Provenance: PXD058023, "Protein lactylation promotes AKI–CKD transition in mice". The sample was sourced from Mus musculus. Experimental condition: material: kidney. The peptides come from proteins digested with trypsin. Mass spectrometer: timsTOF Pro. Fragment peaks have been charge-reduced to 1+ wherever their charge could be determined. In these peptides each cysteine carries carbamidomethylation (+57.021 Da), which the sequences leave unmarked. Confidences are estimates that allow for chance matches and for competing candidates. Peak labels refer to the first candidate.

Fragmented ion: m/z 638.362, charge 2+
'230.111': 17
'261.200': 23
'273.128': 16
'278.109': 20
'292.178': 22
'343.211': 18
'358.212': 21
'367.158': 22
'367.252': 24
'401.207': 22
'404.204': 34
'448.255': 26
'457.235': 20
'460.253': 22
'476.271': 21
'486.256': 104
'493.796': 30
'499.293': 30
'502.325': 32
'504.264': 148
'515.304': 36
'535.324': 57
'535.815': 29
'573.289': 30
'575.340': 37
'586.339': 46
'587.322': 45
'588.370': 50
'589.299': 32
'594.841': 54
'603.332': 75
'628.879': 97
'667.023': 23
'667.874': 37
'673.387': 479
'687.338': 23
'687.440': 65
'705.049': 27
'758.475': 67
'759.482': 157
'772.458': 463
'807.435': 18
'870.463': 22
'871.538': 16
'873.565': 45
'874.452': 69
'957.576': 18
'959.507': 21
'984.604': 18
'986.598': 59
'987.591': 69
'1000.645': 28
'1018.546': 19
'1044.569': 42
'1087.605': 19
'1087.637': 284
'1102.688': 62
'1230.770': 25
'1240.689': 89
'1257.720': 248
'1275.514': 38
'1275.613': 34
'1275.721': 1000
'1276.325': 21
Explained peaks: 1275.72 = p, 673.39 = y6, 772.46 = y7, 1087.64 = y9, 504.26 = b4, 486.26 = b4-H2O, 603.33 = b5, 986.60 = y8, 535.32 = y9-H2O^2+, 594.84 = y10^2+, 586.34 = y10-NH3^2+, 575.34 = a5, 502.33 = y4, 493.80 = y8^2+, 535.82 = y9-NH3^2+, 870.46 = b8-NH3, 476.27 = a4
Likeliest peptide: STTK(+86.04)VGNIEIK
Match confidence: good, 90%
Modified residues: hydroxyisobutyrylation on K4; Theoretical neutral mass: 1274.7082 Da; Share of listed intensity explained: 60%; Backbone bonds with an ion: 6 of 10; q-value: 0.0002